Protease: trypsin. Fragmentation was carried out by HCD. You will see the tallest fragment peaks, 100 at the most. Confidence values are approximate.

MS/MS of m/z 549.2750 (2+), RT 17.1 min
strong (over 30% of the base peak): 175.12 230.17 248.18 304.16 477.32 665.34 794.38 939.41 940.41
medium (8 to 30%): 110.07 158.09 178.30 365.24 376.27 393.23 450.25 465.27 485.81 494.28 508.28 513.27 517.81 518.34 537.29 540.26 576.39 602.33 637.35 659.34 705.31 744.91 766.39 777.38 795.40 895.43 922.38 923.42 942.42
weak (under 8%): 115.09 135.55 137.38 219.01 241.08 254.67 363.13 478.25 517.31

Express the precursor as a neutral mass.
By the relation M = (m/z − 1.00728) × 2, M is 1096.535 Da.

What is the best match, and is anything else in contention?
[TMT6plex]-YGSQEER (confidence 98%)

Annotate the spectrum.
ion	m/z
y_1	175.12
y_2	304.16
y_6	705.31
b_1	393.23
b_2	450.25
b_3	537.29
b_4	665.34
b_5	794.38
b_6	923.42
y_1-NH3	158.09
a_1	365.24
a_5	766.39
a_6	895.43
p-H2O++	540.26
cleaved tag	230.17

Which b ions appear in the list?
b1, b2, b3, b4, b5 and b6.

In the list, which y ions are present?
y1, y2 and y6.